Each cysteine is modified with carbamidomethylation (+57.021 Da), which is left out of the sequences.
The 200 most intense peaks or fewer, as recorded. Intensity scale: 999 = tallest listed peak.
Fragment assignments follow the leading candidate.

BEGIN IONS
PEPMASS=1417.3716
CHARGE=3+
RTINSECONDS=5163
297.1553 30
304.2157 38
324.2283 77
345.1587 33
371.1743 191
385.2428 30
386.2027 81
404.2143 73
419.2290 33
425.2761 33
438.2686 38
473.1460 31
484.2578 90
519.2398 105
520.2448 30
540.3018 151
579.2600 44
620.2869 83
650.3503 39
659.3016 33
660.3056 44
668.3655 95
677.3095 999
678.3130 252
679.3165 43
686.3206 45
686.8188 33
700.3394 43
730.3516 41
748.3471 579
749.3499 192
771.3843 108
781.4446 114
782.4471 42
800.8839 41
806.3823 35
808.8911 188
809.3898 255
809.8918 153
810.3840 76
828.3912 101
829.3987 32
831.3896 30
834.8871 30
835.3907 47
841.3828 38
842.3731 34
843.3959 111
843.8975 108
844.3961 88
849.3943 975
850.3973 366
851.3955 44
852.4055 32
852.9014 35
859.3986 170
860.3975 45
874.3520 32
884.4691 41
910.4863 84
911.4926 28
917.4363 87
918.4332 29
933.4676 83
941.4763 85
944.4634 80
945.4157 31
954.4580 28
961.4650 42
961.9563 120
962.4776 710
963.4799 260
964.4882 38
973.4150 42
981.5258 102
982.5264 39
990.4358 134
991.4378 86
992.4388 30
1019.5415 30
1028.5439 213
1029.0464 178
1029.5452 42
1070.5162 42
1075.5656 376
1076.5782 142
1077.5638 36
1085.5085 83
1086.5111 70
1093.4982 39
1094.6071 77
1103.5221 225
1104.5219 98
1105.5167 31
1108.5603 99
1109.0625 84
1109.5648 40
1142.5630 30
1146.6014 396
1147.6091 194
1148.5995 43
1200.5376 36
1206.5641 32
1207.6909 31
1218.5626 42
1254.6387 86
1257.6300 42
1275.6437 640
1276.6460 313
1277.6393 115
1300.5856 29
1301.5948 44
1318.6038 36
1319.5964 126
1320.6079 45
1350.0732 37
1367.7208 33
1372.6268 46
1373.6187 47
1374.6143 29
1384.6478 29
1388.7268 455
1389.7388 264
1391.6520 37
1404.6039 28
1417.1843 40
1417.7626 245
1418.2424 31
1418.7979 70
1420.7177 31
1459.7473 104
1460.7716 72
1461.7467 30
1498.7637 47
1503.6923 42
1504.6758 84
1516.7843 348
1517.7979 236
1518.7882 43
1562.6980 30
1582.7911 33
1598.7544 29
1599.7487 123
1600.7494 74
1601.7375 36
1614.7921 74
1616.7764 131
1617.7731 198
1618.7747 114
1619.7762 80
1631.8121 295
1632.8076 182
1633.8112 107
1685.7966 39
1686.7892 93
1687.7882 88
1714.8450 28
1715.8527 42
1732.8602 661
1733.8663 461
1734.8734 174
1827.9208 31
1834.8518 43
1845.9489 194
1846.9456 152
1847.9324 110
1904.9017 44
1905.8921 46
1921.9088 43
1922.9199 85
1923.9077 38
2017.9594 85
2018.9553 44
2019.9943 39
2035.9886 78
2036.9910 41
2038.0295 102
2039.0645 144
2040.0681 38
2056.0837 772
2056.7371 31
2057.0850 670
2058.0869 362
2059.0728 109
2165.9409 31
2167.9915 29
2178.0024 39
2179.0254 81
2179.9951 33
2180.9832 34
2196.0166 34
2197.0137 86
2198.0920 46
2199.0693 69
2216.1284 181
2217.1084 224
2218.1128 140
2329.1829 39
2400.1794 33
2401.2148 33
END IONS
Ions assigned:
- 404.2143: y_3 +EQK
- 519.2398: y_4 +D
- 620.2869: y_5 +T
- 677.3095: y_6 +G
- 748.3471: y_7 +A
- 849.3943: y_8 +T
- 962.4776: y_9 +L
- 1075.5656: y_10 +L
- 1146.6014: y_11 +A
- 1275.6437: y_12 +E
- 1388.7268: y_13 +I
- 1516.7843: y_15 +GA
- 1631.8121: y_16 +D
- 1732.8602: y_17 +T
- 1845.9489: y_18 +L
- 2056.0837: y_20 +PL
- 1028.5439: y_20^2
- 2216.1284: y_21 +C
- 1108.5603: y_21^2
- 2329.1829: y_22 +L
- 385.2428: b_4
- 730.3516: b_7 +ACN
- 859.3986: b_8 +E
- 990.4358: b_9 +M
- 1103.5221: b_10 +L
- 1318.6038: b_12 +NT
- 1503.6923: b_14 +AN
- 1616.7764: b_15 +L
- 1921.9088: b_18 +SFA
- 386.2027: y_3-H2O
- 659.3016: y_6-H2O
- 831.3896: y_8-H2O
- 944.4634: y_9-H2O
- 1257.6300: y_12-H2O
- 1498.7637: y_15-H2O
- 1614.7921: y_16-NH3
- 1714.8450: y_17-H2O
- 1827.9208: y_18-H2O
- 2039.0645: y_20-NH3
- 1019.5415: y_20-H2O^2
- 2198.0920: y_21-H2O
- 2199.0693: y_21-NH3
- 438.2686: b_5-H2O
- 841.3828: b_8-H2O
- 842.3731: b_8-NH3
- 973.4150: b_9-NH3
- 1085.5085: b_10-H2O
- 1200.5376: b_11-NH3
- 1301.5948: b_12-NH3
- 1372.6268: b_13-NH3
- 1598.7544: b_15-H2O
- 1599.7487: b_15-NH3
- 1685.7966: b_16-H2O
- 1686.7892: b_16-NH3
- 1904.9017: b_18-NH3
- 2017.9594: b_19-NH3
- 2178.0024: b_20-NH3
- 324.2283: int(PLL)
- 345.1587: int(ALC)
- 371.1743: int(LCP)
- 419.2290: int(LSFA)
- 425.2761: int(PLLT)
- 484.2578: int(LCPL)
- 540.3018: int(PLLTD)
- 520.2448: y_4+i
- 678.3130: y_6+i
- 679.3165: y_6+2i
- 749.3499: y_7+i
- 850.3973: y_8+i
- 851.3955: y_8+2i
- 852.4055: y_8+3i
- 860.3975: b_8+i
- 963.4799: y_9+i
- 964.4882: y_9+2i
- 991.4378: b_9+i
- 992.4388: b_9+2i
- 1029.0464: y_20^2+i
- 1029.5452: y_20^2+2i
- 1076.5782: y_10+i
- 1086.5111: b_10-H2O+i
- 1104.5219: b_10+i
- 1105.5167: b_10+2i
- 1109.0625: y_21^2+i
- 1109.5648: y_21^2+2i
- 1147.6091: y_11+i
- 1276.6460: y_12+i
- 1277.6393: y_12+2i
- 1373.6187: b_13-NH3+i
- 1374.6143: b_13-NH3+2i
- 1389.7388: y_13+i
- 1517.7979: y_15+i
- 1518.7882: y_15+2i
- 1600.7494: b_15-NH3+i
- 1617.7731: b_15+i
- 1618.7747: b_15+2i
- 1619.7762: b_15+3i
- 1632.8076: y_16+i
- 1633.8112: y_16+2i
- 1687.7882: b_16-NH3+i
- 1715.8527: y_17-H2O+i
- 1733.8663: y_17+i
- 1734.8734: y_17+2i
- 1846.9456: y_18+i
- 1905.8921: b_18-NH3+i
- 1922.9199: b_18+i
- 1923.9077: b_18+2i
- 2018.9553: b_19-NH3+i
- 2040.0681: y_20-NH3+i
- 2057.0850: y_20+i
- 2058.0869: y_20+2i
Candidate: LVATACNEMLNTANLSFALCPLLTDGAIEALLTAGTDEQK
Certainty: 0.99
Close rivals: none close
Modified residues: only the fixed ones | Elemental formula: C182H301N47O63S3 | Monoisotopic mass: 4249.0956 Da | Precursor mass error: -0.6 ppm | Bonds covered: 26 of 39 | From protein: 3-methylmercaptopropionyl-CoA dehydrogenase (H16_A0816, Q0KDF8) | Taxon: Cupriavidus necator | Measured neutral mass: 4249.093 Da | Order not fixed by the main ion series: L1-T4, A5-N7, N11-T12, A13-N14, S16-A18, P21-L22, G26-A27, E38-K40

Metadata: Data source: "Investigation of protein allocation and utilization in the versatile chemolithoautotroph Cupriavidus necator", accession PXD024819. The sample was taken from Cupriavidus necator H16. Conditions of this sample: strain: H16 (DSM 428); genome: GCA_000009285.2; material: whole cells; setting: chemostat steady state; medium: minimal medium, ammonium limitation (fructose carbon source); dilution rate: 0.20 per hour. Enzyme used for proteolysis: trypsin. Precursors were fragmented using HCD; instrument: Q Exactive HF.